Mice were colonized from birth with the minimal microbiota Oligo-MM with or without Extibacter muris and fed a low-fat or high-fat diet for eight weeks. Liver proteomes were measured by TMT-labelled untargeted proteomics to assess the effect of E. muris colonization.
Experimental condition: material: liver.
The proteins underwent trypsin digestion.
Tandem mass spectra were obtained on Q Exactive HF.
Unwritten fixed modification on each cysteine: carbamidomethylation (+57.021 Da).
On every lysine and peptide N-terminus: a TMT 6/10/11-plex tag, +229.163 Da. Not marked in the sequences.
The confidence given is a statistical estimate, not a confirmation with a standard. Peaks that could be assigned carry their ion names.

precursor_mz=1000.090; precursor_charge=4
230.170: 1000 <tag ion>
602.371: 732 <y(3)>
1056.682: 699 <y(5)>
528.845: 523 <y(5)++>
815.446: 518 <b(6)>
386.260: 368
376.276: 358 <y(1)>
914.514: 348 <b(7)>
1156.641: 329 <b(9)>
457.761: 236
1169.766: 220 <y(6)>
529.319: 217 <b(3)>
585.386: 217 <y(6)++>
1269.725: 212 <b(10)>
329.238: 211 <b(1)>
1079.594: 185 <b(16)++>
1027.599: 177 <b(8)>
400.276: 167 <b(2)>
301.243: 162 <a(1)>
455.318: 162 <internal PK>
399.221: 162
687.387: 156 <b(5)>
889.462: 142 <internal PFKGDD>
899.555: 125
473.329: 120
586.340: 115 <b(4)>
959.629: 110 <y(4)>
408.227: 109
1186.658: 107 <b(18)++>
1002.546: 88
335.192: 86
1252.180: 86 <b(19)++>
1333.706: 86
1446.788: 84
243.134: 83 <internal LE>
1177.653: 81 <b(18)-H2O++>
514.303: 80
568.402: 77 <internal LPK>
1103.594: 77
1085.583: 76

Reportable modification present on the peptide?
No, nothing to report.

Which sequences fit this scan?
  VAEGTQVLELPFKGDDITMVLILPKPEK (prob. 99%)